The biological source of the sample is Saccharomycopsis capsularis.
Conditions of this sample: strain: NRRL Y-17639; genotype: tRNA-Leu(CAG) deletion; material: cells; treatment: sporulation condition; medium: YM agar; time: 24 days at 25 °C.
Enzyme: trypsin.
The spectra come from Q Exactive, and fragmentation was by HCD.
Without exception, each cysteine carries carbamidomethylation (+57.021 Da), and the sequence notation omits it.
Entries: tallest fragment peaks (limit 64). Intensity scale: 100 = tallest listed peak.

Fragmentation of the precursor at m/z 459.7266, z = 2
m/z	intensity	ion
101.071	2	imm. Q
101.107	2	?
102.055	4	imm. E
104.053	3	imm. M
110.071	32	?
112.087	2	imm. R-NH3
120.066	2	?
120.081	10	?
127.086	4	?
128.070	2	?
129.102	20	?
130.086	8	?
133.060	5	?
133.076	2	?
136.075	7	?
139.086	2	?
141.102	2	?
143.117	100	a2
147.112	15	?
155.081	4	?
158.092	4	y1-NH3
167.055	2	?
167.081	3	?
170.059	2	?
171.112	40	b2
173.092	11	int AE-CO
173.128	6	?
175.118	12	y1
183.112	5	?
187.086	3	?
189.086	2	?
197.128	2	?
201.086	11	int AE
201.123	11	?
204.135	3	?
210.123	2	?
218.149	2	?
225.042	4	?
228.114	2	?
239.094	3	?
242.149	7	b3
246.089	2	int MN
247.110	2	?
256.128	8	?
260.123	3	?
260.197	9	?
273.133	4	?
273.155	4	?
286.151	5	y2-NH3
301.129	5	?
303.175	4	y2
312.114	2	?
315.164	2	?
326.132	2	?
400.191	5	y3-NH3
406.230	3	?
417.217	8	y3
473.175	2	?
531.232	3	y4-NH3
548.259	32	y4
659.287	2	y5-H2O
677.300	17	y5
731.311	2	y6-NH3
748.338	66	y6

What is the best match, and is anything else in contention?
AVAEMNQR
Confidence: 99%